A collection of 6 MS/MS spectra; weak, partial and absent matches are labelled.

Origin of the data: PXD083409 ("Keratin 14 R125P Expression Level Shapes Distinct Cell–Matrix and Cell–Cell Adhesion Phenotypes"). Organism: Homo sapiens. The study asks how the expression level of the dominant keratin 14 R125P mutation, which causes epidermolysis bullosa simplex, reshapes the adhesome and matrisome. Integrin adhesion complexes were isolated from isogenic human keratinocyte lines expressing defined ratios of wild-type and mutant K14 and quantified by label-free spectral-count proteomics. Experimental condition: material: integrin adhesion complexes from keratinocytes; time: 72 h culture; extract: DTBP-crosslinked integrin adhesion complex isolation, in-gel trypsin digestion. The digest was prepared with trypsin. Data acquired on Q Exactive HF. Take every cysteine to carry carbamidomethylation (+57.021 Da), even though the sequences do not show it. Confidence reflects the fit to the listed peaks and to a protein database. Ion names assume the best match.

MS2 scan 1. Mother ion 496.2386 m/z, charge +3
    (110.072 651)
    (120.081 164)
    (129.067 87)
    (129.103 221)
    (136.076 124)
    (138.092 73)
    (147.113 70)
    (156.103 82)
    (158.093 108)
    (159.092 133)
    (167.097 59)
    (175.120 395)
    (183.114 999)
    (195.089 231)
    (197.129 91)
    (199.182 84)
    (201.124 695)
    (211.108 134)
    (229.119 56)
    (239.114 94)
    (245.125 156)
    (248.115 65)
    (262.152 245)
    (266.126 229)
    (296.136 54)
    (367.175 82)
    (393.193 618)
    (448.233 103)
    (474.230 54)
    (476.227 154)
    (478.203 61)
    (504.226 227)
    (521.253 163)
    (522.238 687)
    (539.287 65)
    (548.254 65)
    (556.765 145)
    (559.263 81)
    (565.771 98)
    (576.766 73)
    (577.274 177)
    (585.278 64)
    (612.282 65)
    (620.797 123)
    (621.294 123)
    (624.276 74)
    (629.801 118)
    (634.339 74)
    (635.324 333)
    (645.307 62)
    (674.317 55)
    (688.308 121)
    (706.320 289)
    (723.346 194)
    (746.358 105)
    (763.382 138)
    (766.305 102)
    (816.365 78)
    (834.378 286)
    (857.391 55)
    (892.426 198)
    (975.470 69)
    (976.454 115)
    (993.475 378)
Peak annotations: 175.120 y(1) +R; 262.152 y(2) +S; 393.193 y(3) +M; 522.238 y(4) +Q(+0.98); 635.324 y(5) +L; 763.382 y(6) +Q; 892.426 y(7) +E; 993.475 y(8) +T; 565.771 y(9)^2 +H; 629.801 y(11)^2 +AG; 229.119 b(2) +EV; 158.093 y(1)-NH3; 245.125 y(2)-NH3; 504.226 y(4)-H2O; 746.358 y(6)-NH3; 975.470 y(8)-H2O; 976.454 y(8)-NH3; 556.765 y(9)-H2O^2; 585.278 y(10)-H2O^2; 620.797 y(11)-H2O^2; 621.294 y(11)-NH3^2; 211.108 b(2)-H2O; 476.227 b(5)-H2O; 577.274 b(6)-H2O; 706.320 b(7)-H2O; 834.378 b(8)-H2O; 201.124 a(2); 129.067 int. AG; 195.089 int. GH; 239.114 int. HT; 266.126 int. AGH; 296.136 int. GHT; 367.175 int. AGHT; 110.072 H immonium
First choice: EVAGHTEQLQ(+0.98)MSR
ID confidence: 98%
Alternatives: none in contention

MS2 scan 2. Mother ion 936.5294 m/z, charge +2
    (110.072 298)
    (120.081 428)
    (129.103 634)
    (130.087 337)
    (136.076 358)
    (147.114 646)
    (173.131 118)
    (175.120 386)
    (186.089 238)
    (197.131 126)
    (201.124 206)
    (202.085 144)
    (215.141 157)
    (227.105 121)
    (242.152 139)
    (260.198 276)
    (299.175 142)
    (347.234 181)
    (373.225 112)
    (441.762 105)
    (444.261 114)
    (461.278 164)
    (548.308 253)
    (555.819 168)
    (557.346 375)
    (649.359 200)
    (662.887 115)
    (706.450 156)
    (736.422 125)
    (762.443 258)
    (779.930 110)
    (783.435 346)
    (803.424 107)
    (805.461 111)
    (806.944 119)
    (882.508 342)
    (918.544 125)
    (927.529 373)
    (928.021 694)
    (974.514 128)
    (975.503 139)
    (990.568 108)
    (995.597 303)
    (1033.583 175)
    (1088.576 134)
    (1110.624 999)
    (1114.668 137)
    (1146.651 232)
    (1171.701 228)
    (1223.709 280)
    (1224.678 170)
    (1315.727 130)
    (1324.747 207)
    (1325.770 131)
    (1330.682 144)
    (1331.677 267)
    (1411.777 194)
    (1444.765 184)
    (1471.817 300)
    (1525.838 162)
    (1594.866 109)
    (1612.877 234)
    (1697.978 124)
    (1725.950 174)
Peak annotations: 147.114 y(1) +K; 260.198 y(2) +L; 347.234 y(3) +S; 461.278 y(4) +N; 548.308 y(5) +S; 649.359 y(6) +T; 762.443 y(7) +L; 990.568 y(9) +LD; 1315.727 y(12) +PEV; 557.346 b(5); 783.435 b(7) +PE; 882.508 b(8) +V; 441.762 b(8)^2; 995.597 b(9) +L; 1110.624 b(10) +D; 555.819 b(10)^2; 1223.709 b(11) +L; 1324.747 b(12) +T; 662.887 b(12)^2; 1411.777 b(13) +S; 1525.838 b(14) +N; 1612.877 b(15) +S; 806.944 b(15)^2; 1725.950 b(16) +L; 129.103 y(1)-H2O; 130.087 y(1)-NH3; 1697.978 y(16)-H2O; 1594.866 b(15)-H2O; 927.529 precursor-H2O^2; 928.021 precursor-NH3^2; 173.131 int. LS-CO; 197.131 int. LT-H2O; 201.124 int. LS; 202.085 int. SN; 215.141 int. LT; 227.105 int. PE
First choice: RLSLSPEVLDLTSNSLK
ID confidence: 98%
Alternatives: none in contention

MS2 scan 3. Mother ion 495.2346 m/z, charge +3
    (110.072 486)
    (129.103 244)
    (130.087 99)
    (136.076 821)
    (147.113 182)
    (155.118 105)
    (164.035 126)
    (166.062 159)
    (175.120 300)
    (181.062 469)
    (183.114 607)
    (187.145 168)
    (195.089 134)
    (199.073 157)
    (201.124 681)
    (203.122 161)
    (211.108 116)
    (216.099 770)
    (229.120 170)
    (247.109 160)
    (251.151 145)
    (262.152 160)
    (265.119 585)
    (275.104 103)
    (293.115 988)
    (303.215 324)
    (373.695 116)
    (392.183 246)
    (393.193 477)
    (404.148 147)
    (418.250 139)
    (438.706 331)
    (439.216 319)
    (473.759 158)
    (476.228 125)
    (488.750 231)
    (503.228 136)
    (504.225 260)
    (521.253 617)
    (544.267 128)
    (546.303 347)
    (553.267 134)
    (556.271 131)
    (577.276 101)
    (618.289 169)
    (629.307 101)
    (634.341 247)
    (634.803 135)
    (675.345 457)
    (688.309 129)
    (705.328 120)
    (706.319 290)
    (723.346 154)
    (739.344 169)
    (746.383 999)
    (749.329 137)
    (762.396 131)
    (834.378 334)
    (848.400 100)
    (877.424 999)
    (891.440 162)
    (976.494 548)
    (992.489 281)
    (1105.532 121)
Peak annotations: 147.113 y(1) +K; 303.215 y(2) +R; 546.303 y(4) +QN(+0.98); 675.345 y(5) +E; 746.383 y(6) +A; 373.695 y(6)^2; 877.424 y(7) +M; 439.216 y(7)^2; 976.494 y(8) +V; 488.750 y(8)^2; 1105.532 y(9) +E; 553.267 y(9)^2; 634.803 y(10)^2 +Y; 216.099 b(2) +SQ; 129.103 y(1)-H2O; 130.087 y(1)-NH3; 544.267 y(9)-H2O^2; 199.073 b(2)-NH3; 392.183 int. YEV; 136.076 Y immonium
First choice: SQYEVMAEQN(+0.98)RK
ID confidence: 95%
Alternatives: none in contention

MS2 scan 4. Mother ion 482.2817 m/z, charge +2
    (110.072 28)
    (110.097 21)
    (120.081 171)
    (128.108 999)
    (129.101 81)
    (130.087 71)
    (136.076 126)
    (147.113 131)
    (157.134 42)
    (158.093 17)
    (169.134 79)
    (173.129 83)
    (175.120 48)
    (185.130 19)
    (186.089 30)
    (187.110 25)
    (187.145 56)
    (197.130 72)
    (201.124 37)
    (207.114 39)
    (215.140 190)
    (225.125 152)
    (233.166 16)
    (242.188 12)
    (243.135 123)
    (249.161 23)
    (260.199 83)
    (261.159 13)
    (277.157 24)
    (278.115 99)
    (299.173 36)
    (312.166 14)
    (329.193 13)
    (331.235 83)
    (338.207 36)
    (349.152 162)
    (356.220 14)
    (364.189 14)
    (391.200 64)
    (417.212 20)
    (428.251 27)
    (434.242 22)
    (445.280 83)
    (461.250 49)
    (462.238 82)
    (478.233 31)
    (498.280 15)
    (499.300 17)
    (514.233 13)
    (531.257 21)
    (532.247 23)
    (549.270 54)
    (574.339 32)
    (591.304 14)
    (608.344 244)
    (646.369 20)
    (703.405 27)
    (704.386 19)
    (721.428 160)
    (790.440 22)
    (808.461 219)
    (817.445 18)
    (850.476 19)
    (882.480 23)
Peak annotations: 147.113 y(1) +K; 260.199 y(2) +L; 331.235 y(3) +A; 445.280 y(4) +N; 608.344 y(5) +Y; 721.428 y(6) +I; 808.461 y(7) +S; 243.135 b(2) +(+42.01)-LS; 356.220 b(3) +I; 817.445 b(7); 129.101 y(1)-H2O; 130.087 y(1)-NH3; 242.188 y(2)-H2O; 428.251 y(4)-NH3; 225.125 b(2)-H2O; 338.207 b(3)-H2O; 128.108 a(1); 215.140 a(2); 157.134 int. AL-CO; 158.093 int. NA-CO; 173.129 int. SI-CO; 185.130 int. AL; 186.089 int. NA; 201.124 int. SI; 249.161 int. IY-CO; 277.157 int. IY; 278.115 int. YN; 299.173 int. NAL; 349.152 int. YNA; 364.189 int. SIY; 391.200 int. IYN; 462.238 int. IYNA; 478.233 int. SIYN; 136.076 Y immonium
First choice: (+42.01)-LSIYNALK
ID confidence: 85%
Alternatives: something unlisted (15%)

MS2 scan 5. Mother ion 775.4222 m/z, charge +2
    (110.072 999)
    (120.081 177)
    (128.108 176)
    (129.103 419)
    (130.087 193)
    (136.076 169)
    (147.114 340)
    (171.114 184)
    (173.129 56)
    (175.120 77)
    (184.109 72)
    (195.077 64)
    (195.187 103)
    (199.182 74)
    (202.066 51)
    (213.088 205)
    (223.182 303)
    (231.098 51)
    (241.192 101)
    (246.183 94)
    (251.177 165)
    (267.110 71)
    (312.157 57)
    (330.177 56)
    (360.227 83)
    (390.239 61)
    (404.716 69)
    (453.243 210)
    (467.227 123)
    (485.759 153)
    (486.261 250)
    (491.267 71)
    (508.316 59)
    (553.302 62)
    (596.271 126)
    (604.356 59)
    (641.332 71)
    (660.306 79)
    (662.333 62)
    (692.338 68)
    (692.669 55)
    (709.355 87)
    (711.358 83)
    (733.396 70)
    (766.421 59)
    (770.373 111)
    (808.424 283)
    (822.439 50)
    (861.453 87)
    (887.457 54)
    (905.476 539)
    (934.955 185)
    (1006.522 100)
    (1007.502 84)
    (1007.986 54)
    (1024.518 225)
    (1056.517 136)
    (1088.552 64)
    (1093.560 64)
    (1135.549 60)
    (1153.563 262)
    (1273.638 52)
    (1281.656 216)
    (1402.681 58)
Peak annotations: 147.114 y(1) +K; 246.183 y(2) +V; 360.227 y(3) +N; 491.267 y(4) +M; 604.356 y(5) +L; 733.396 y(6) +E; 861.453 y(7) +Q; 1024.518 y(8) +Y; 1153.563 y(9) +E; 1281.656 y(10) +K; 641.332 y(10)^2; 129.103 y(1)-H2O; 130.087 y(1)-NH3; 1135.549 y(9)-H2O; 251.177 b(2)-H2O; 508.316 b(4)-H2O; 128.108 a(1); 241.192 a(2); 766.421 precursor-H2O^2; 136.076 Y immonium
First choice: (+42.01)-LLKEYQELMNVK
ID confidence: 90%
Alternatives: none in contention

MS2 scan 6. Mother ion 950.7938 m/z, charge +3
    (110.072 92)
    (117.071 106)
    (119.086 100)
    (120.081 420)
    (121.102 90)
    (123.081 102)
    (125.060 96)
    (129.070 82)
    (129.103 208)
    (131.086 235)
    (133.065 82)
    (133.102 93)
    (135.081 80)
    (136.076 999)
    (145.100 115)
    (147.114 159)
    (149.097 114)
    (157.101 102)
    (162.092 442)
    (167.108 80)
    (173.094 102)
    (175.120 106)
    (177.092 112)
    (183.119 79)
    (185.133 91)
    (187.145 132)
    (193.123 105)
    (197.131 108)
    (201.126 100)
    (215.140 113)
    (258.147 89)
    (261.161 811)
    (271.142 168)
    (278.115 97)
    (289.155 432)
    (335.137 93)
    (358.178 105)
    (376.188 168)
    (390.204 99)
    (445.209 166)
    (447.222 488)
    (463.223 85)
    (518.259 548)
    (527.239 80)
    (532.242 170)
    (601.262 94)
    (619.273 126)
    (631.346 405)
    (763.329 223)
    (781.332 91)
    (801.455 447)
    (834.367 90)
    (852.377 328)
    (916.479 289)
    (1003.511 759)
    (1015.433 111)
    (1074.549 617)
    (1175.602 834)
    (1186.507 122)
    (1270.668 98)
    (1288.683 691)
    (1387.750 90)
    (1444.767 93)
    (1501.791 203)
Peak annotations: 147.114 y(1) +K; 390.204 y(3) +NE; 447.222 y(4) +G; 518.259 y(5) +A; 631.346 y(6) +L; 801.455 y(8) +GL; 916.479 y(9) +D; 1003.511 y(10) +S; 1074.549 y(11) +A; 1175.602 y(12) +T; 1288.683 y(13) +L; 1387.750 y(14) +V; 1444.767 y(15) +G; 1501.791 y(16) +G; 289.155 b(2) +(+42.01)-FV; 376.188 b(3) +S; 463.223 b(4) +S; 781.332 b(8); 852.377 b(9) +A; 1015.433 b(10) +Y; 1186.507 b(13) +GGG; 129.103 y(1)-H2O; 258.147 y(2)-H2O; 1270.668 y(13)-H2O; 271.142 b(2)-H2O; 358.178 b(3)-H2O; 445.209 b(4)-H2O; 532.242 b(5)-H2O; 619.273 b(6)-H2O; 763.329 b(8)-H2O; 834.367 b(9)-H2O; 162.092 a(1); 261.161 a(2); 173.094 int. TA; 187.145 int. LT-CO; 197.131 int. LT-H2O; 215.140 int. LT; 278.115 int. YGG; 335.137 int. YGGG; 120.081 F immonium; 136.076 Y immonium
First choice: (+42.01)-FVSSSSSGAYGGGYGGVLTASDGLLAGNEK
ID confidence: 80%
Alternatives: something unlisted (20%)